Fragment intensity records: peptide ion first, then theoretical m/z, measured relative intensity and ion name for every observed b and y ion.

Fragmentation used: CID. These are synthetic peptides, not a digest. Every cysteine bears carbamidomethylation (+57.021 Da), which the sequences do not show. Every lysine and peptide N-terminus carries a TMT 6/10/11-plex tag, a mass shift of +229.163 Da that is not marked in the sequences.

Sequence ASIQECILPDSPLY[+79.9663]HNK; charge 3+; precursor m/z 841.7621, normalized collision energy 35
mz 301.207 abund 0.010 (b1)
mz 314.192 abund 0.020 (y3++)
mz 376.276 abund 0.270 (y1)
mz 388.239 abund 0.020 (b2)
mz 435.707 abund 0.050 (y4++)
mz 490.319 abund 0.120 (y2)
mz 492.249 abund 0.100 (y5++)
mz 501.323 abund 0.090 (b3)
mz 540.776 abund 0.270 (y6++)
mz 584.292 abund 0.750 (y7++)
mz 627.378 abund 0.190 (y3)
mz 629.382 abund 0.110 (b4)
mz 641.805 abund 0.110 (y8++)
mz 690.332 abund 1.000 (y9++)
mz 746.874 abund 0.110 (y10++)
mz 758.425 abund 0.090 (b5)
mz 803.416 abund 0.240 (y11++)
mz 870.407 abund 0.030 (y4)
mz 883.431 abund 0.020 (y12++)
mz 918.455 abund 0.110 (b6)
mz 983.491 abund 0.050 (y5)
mz 1017.484 abund 0.070 (b15++)
mz 1031.539 abund 0.270 (b7)
mz 1068.524 abund 0.020 (y15++)
mz 1074.505 abund 0.030 (b16++)
mz 1080.544 abund 0.090 (y6)
mz 1112.040 abund 0.050 (y16++)
mz 1144.623 abund 0.720 (b8)
mz 1167.576 abund 0.090 (y7)
mz 1282.603 abund 0.050 (y8)
mz 1356.703 abund 0.320 (b10)
mz 1379.656 abund 0.220 (y9)
mz 1443.735 abund 0.060 (b11)
mz 1492.740 abund 0.010 (y10)
mz 1653.872 abund 0.010 (b13)

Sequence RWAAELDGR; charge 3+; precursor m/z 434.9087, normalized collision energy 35
mz 232.140 abund 0.450 (y2)
mz 347.167 abund 0.020 (y3)
mz 357.716 abund 0.010 (b4++)
mz 386.271 abund 0.010 (b1)
mz 422.237 abund 0.090 (b5++)
mz 460.251 abund 0.030 (y4)
mz 478.779 abund 0.020 (b6++)
mz 536.293 abund 1.000 (b7++)
mz 564.804 abund 0.050 (b8++)
mz 589.294 abund 0.020 (y5)
mz 660.331 abund 0.010 (y6)

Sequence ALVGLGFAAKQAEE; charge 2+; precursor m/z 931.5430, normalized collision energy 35
mz 301.207 abund 0.325 (b1)
mz 414.291 abund 0.626 (b2)
mz 476.199 abund 0.012 (y4)
mz 488.269 abund 0.012 (y7++)
mz 513.360 abund 0.578 (b3)
mz 570.381 abund 0.506 (b4)
mz 590.314 abund 0.024 (y9++)
mz 646.856 abund 0.072 (y10++)
mz 675.367 abund 0.048 (y11++)
mz 683.465 abund 0.434 (b5)
mz 724.901 abund 0.072 (y12++)
mz 740.487 abund 0.289 (b6)
mz 781.443 abund 0.084 (y13++)
mz 793.495 abund 0.169 (b12++)
mz 833.457 abund 0.349 (y5)
mz 858.016 abund 0.133 (b13++)
mz 887.555 abund 1.000 (b7)
mz 904.494 abund 0.385 (y6)
mz 958.592 abund 0.217 (b8)
mz 975.531 abund 0.253 (y7)
mz 1029.629 abund 0.120 (b9)
mz 1122.599 abund 0.120 (y8)
mz 1179.621 abund 0.446 (y9)
mz 1292.705 abund 0.108 (y10)
mz 1349.726 abund 0.325 (y11)
mz 1386.887 abund 0.036 (b10)
mz 1448.795 abund 0.072 (y12)
mz 1561.879 abund 0.060 (y13)

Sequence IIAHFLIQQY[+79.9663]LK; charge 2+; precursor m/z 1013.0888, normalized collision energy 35
mz 343.254 abund 0.260 (b1)
mz 376.276 abund 0.460 (y1)
mz 456.338 abund 0.440 (b2)
mz 489.360 abund 0.220 (y2)
mz 527.375 abund 0.650 (b3)
mz 551.299 abund 0.020 (y6++)
mz 583.368 abund 0.020 (b8++)
mz 647.398 abund 0.060 (b9++)
mz 664.434 abund 0.690 (b4)
mz 681.375 abund 0.050 (y8++)
mz 732.389 abund 0.260 (y3)
mz 749.905 abund 0.130 (y9++)
mz 768.912 abund 0.070 (b10++)
mz 785.423 abund 0.120 (y10++)
mz 811.503 abund 0.740 (b5)
mz 825.455 abund 0.070 (b11++)
mz 841.965 abund 0.390 (y11++)
mz 860.448 abund 0.050 (y4)
mz 924.587 abund 1.000 (b6)
mz 988.507 abund 0.260 (y5)
mz 1037.671 abund 0.880 (b7)
mz 1101.591 abund 0.720 (y6)
mz 1165.729 abund 0.410 (b8)
mz 1214.675 abund 0.750 (y7)
mz 1293.788 abund 0.260 (b9)
mz 1361.743 abund 0.630 (y8)
mz 1498.802 abund 0.440 (y9)
mz 1536.818 abund 0.160 (b10)
mz 1569.839 abund 0.460 (y10)
mz 1649.902 abund 0.260 (b11)
mz 1682.923 abund 0.200 (y11)

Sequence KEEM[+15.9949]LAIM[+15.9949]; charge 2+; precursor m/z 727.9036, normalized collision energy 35
mz 279.137 abund 0.020 (y2)
mz 496.778 abund 0.020 (b4++)
mz 553.320 abund 0.060 (b5++)
mz 587.428 abund 0.020 (b1)
mz 588.839 abund 0.280 (b6++)
mz 645.381 abund 1.000 (b7++)
mz 716.471 abund 0.010 (b2)
mz 845.513 abund 0.020 (b3)
mz 992.549 abund 0.010 (b4)
mz 1105.633 abund 0.020 (b5)
mz 1176.670 abund 0.050 (b6)
mz 1289.754 abund 0.020 (b7)

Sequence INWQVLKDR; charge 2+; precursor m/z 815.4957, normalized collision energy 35
mz 290.146 abund 0.020 (y2)
mz 343.254 abund 0.120 (b1)
mz 457.297 abund 0.100 (b2)
mz 587.351 abund 0.050 (y7++)
mz 643.377 abund 0.070 (b3)
mz 644.372 abund 0.080 (y8++)
mz 647.404 abund 0.060 (y3)
mz 670.926 abund 0.070 (b7++)
mz 728.440 abund 1.000 (b8++)
mz 760.488 abund 0.140 (y4)
mz 771.435 abund 0.240 (b4)
mz 859.556 abund 0.150 (y5)
mz 870.503 abund 0.090 (b5)
mz 983.588 abund 0.080 (b6)
mz 987.615 abund 0.090 (y6)
mz 1173.694 abund 0.100 (y7)
mz 1287.737 abund 0.280 (y8)
mz 1340.845 abund 0.040 (b7)
mz 1455.872 abund 0.750 (b8)